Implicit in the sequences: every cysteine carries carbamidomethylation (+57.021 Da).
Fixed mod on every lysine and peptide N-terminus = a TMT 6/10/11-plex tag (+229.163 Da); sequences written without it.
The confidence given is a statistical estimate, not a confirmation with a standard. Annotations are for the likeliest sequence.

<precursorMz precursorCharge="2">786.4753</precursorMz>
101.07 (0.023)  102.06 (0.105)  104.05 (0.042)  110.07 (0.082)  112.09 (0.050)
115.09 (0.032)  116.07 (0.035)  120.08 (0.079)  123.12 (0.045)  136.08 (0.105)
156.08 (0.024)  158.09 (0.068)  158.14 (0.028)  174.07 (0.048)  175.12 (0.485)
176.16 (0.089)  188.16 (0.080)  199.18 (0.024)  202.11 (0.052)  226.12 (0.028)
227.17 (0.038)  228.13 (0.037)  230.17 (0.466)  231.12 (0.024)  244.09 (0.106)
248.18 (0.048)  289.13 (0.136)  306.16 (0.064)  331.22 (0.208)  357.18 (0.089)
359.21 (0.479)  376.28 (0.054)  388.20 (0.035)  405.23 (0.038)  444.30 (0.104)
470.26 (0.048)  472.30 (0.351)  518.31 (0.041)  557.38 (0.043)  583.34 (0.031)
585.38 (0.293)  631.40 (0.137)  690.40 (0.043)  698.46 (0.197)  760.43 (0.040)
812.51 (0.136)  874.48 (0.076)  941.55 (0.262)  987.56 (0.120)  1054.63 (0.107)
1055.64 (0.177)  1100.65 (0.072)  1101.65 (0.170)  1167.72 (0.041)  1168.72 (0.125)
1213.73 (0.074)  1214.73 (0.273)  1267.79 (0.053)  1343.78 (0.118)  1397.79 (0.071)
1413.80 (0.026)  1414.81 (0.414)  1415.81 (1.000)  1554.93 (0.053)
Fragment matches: imm. E at 102.06, imm. M at 104.05, imm. R-NH3 at 112.09, y_1-NH3 at 158.09, y_1 at 175.12, int LI-CO at 199.18, int LI at 227.17, int IN at 228.13, tag ion at 230.17, int VM at 231.12, int NE at 244.09, y_2-NH3 at 289.13, y_2 at 306.16, a_1 at 331.22, int INE at 357.18, b_1 at 359.21, y_3-NH3 at 388.20, y_3 at 405.23, a_2 at 444.30, int IINE at 470.26, b_2 at 472.30, y_4 at 518.31, a_3 at 557.38, b_3 at 585.38, y_5 at 631.40, b_4 at 698.46, y_6 at 760.43, b_5 at 812.51, y_7 at 874.48, b_6 at 941.55, y_8 at 987.56, b_7 at 1054.63, y_9 at 1100.65, b_8 at 1167.72, y_10 at 1213.73
Top candidate: ELIINEILVMR
ID confidence: 0.99
Chemical formula: C68[13C]4H127N16[15N]O19S
Mass error: +2.6 ppm
Bonds covered: 10 of 10
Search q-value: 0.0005
Organism: Nematostella vectensis
Precursor neutral mass: 1570.936 Da
Order not fixed by the main ion series: none

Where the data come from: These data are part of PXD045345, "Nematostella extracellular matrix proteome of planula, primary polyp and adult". Species of origin: Nematostella vectensis. Proteolysis was carried out with trypsin. Measurements were performed with Q Exactive as the instrument.